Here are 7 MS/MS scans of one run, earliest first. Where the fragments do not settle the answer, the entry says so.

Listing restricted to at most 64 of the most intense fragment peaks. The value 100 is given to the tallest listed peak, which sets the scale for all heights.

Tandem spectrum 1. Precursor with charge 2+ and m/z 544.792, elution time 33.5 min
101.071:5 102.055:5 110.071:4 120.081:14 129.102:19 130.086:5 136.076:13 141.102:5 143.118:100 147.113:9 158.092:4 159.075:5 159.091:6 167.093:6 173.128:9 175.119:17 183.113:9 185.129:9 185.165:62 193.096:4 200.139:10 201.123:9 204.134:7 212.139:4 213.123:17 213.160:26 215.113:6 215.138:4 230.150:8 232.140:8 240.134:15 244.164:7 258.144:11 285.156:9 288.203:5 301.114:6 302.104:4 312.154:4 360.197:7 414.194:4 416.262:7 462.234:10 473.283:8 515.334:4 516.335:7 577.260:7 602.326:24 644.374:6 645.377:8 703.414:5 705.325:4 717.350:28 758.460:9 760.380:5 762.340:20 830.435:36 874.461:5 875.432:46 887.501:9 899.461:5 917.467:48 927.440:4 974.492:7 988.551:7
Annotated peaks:
* 147.11 = y1 +K
* 462.23 = y3 +WE
* 577.26 = y4 +D
* 705.33 = y5 +Q
* 762.34 = y6 +G
* 875.43 = y7 +L
* 974.49 = y8 +V
* 213.16 = b2 +IV
* 129.10 = y1-H2O
* 130.09 = y1-NH3
* 258.14 = y2-H2O
* 185.17 = a2
* 301.11 = internal GQD
* 101.07 = imm. Q
* 102.06 = imm. E
* 159.09 = imm. W
Ranking:
  IVLGQDWEK picked at isotope +1 (99%)
Intensity explained: 31%

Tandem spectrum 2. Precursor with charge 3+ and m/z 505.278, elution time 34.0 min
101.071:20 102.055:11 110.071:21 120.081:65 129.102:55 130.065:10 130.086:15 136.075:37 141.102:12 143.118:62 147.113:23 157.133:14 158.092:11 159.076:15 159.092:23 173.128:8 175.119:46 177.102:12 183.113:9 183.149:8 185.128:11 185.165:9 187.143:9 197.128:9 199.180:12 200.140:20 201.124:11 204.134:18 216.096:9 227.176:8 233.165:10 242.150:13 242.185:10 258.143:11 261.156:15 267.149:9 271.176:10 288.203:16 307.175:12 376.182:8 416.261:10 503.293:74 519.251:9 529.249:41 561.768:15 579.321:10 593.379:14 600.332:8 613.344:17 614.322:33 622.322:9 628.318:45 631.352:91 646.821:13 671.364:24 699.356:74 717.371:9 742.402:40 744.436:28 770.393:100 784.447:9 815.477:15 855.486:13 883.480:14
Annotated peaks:
* 175.12 = y1 +R
* 288.20 = y2 +L
* 416.26 = y3 +Q
* 503.29 = y4 +S
* 631.35 = y5 +Q
* 744.44 = y6 +L
* 815.48 = y7 +A
* 529.25 = b3 +[Carbamidomethyl]-RWE
* 628.32 = b4 +V
* 699.36 = b5 +A
* 770.39 = b6 +A
* 883.48 = b7 +L
* 158.09 = y1-NH3
* 271.18 = y2-NH3
* 613.34 = y5-H2O
* 614.32 = y5-NH3
* 307.18 = y5-H2O^2
* 671.36 = a5
* 742.40 = a6
* 855.49 = a7
* 157.13 = internal AL-CO
* 185.13 = internal AL
* 216.10 = internal QS
* 242.15 = internal LQ
* 101.07 = imm. Q
* 102.06 = imm. E
* 159.09 = imm. W
Ranking:
  [Carbamidomethyl]-RWEVAALQSQLR (45%)
  RWE[Carbamidomethyl]VAALQSQLR (30%)
Same sequence; the site is what is uncertain.

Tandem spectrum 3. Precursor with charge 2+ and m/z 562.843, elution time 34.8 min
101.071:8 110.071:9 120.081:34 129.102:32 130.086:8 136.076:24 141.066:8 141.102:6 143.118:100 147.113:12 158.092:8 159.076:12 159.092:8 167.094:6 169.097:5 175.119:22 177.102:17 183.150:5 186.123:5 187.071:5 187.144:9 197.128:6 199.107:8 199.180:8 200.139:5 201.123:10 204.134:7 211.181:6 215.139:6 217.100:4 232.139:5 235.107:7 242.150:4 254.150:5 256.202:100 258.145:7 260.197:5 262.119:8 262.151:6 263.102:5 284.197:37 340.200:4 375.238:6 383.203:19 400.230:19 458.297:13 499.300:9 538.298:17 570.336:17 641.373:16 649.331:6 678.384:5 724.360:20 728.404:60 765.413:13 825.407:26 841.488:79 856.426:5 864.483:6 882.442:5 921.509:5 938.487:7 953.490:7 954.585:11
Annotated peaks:
* 175.12 = y1 +R
* 232.14 = y2 +G
* 400.23 = y4 +PA
* 499.30 = y5 +V
* 570.34 = y6 +A
* 641.37 = y7 +A
* 728.40 = y8 +S
* 841.49 = y9 +L
* 284.20 = b2 +[Carbamidomethyl]-LL
* 158.09 = y1-NH3
* 383.20 = y4-NH3
* 143.12 = a1
* 256.20 = a2
* 141.07 = internal SA-H2O
* 141.10 = internal PA-CO
* 159.08 = internal SA
* 169.10 = internal PA
* 197.13 = internal VP
* 201.12 = internal LS
* 242.15 = internal AAV
Ranking:
  [Carbamidomethyl]-LLLSAAVPAGR (70%)

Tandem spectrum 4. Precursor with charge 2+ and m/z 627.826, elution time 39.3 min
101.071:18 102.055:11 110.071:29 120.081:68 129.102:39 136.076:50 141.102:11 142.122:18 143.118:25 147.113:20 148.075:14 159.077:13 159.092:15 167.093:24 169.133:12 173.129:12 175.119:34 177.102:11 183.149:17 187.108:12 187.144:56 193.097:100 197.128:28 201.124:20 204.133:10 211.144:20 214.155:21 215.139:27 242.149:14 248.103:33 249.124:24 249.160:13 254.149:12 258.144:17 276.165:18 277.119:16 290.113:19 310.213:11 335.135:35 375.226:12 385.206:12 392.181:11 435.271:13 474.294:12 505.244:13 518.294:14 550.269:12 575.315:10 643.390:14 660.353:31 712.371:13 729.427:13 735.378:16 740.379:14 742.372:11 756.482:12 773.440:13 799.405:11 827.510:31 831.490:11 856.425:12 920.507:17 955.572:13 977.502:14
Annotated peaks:
* 147.11 = y1 +K
* 375.23 = y3 +VE
* 474.29 = y4 +V
* 660.35 = y6 +AD
* 773.44 = y7 +I
* 920.51 = y8 +F
* 335.14 = b2 +[Carbamidomethyl]-YN
* 129.10 = y1-H2O
* 258.14 = y2-H2O
* 193.10 = a1
* 385.21 = internal ADVV
* 102.06 = imm. E
* 120.08 = imm. F
* 136.08 = imm. Y
Ranking:
  [Carbamidomethyl]-YNFIADVVEK (35%)

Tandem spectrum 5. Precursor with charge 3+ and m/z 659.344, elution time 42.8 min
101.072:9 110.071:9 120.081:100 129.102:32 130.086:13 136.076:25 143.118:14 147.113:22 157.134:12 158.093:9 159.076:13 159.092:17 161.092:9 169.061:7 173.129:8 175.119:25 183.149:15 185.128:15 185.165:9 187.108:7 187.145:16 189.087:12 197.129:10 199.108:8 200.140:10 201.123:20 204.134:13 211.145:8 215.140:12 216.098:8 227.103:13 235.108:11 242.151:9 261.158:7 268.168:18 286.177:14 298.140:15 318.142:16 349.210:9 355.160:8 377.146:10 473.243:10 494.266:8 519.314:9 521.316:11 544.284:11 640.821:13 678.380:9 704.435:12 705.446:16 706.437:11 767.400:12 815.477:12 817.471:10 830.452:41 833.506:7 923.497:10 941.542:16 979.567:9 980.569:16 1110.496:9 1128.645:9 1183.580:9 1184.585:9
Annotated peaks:
* 147.11 = y1 +K
* 473.24 = y3 +YY
* 544.28 = y4 +A
* 1183.58 = y9
* 640.82 = y10^2 +P
* 185.13 = b2 +LA
* 286.18 = b3 +T
* 129.10 = y1-H2O
* 130.09 = y1-NH3
* 268.17 = b3-H2O
* 678.38 = b7-H2O
* 157.13 = a2
* 298.14 = internal PEA
* 136.08 = imm. Y
* 159.09 = imm. W
* 1184.59 = y9+i
Ranking:
  LATLPEAPPAID[Carbamidomethyl]WAYYK (35%)

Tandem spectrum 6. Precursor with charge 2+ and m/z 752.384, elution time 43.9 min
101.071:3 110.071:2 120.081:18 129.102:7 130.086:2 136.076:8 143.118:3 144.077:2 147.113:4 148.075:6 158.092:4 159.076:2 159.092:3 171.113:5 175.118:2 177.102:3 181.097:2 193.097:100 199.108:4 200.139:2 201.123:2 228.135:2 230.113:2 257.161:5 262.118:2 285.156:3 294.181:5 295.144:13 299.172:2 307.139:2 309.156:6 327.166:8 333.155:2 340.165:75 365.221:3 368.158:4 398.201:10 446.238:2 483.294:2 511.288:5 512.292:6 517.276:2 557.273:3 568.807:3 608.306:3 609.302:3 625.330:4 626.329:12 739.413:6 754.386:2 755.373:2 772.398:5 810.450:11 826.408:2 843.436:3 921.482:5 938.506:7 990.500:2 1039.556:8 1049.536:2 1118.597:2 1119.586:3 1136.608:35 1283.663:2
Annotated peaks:
* 147.11 = y1 +K
* 159.08 = b2 +TG
* 230.11 = b3 +A
* 327.17 = b4 +P
* 129.10 = y1-H2O
* 130.09 = y1-NH3
* 309.16 = b4-H2O
* 299.17 = a4
* 110.07 = imm. H
* 120.08 = imm. F
Ranking:
  TGAPKGSRFTHSEK picked at isotope +1 (50%)

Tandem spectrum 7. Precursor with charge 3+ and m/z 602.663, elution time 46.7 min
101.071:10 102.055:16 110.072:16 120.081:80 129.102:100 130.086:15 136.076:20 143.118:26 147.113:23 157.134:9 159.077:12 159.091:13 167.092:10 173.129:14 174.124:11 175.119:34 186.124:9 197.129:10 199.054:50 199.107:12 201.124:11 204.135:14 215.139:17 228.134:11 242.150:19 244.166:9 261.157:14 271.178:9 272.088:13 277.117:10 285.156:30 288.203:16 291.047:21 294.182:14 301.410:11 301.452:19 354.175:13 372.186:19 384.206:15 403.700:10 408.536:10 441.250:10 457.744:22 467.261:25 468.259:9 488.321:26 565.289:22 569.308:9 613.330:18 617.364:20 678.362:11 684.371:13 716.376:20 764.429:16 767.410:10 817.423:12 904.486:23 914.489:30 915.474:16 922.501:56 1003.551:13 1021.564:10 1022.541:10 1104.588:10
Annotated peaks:
* 175.12 = y1 +R
* 288.20 = y2 +L
* 488.32 = y4 +SI
* 617.36 = y5 +E
* 764.43 = y6 +F
* 922.50 = y8 +GT
* 1021.56 = y9 +V
* 285.16 = b2 +[Carbamidomethyl]-VQ
* 372.19 = b3 +S
* 613.33 = b5 +LQ
* 684.37 = b6 +A
* 271.18 = y2-NH3
* 904.49 = y8-H2O
* 1003.55 = y9-H2O
* 1104.59 = y10-H2O
* 354.18 = b3-H2O
* 467.26 = b4-H2O
* 767.41 = b7-H2O
* 129.10 = a1
* 159.08 = internal GT
* 173.13 = internal SL-CO
* 201.12 = internal SL
* 242.15 = internal LQ
* 277.12 = internal FE
* 101.07 = imm. Q
* 102.06 = imm. E
* 120.08 = imm. F
Ranking:
  [Carbamidomethyl]-VQSLQATVGTFESILR (75%)

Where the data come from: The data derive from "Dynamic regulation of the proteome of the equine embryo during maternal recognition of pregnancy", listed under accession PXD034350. The sample originates from Equus caballus. Embryo samples concentrated on 10K Amicon filters, short SDS-PAGE, in-gel reduction, alkylation, LysC and trypsin digestion; nano-LC on a 50 cm C18 EasySpray column coupled to a Q Exactive HF-X, data-dependent acquisition, MaxQuant analysis. The digesting enzyme was trypsin. Fragmentation: HCD.